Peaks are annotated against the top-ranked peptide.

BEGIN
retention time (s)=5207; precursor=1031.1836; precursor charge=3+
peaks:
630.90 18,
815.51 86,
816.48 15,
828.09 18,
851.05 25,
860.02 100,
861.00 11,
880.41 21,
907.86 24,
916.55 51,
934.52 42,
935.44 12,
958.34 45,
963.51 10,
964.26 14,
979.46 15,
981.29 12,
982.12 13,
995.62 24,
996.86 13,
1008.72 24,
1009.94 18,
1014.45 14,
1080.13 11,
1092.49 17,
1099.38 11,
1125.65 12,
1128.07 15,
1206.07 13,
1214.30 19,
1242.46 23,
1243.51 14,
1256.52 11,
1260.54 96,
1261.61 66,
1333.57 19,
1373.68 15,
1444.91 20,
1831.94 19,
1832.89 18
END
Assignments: 860.02 (b17 2+), 1260.54 (y12), 815.51 (b16-H2O 2+), 1261.61 (y12 iso1), 916.55 (b18 2+), 934.52 (y8), 851.05 (b17-H2O 2+), 880.41 (y18 2+), 1831.94 (b18), 1333.57 (b12), 1832.89 (b18 iso1), 630.90 (y12 2+), 1092.49 (y10), 1128.07 (b23 2+ or y22-H2O 2+), 1373.68 (y13), 935.44 (y8 iso1)
Matches: {"VGGTIIYDNTLWGGTVALPAGTPMSDLDTR": "good, 90%"}
PTMs: none
Chemical formula: C136H215N35O45S
Precursor mass error: -1.4 ppm
Backbone bonds with an ion: 5 of 29
Precursor neutral mass: 3090.529 Da

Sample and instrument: Proteolysis: trypsin. The peptide ions were fragmented by CID. MS2 resolution: low (0.5 m/z tolerance).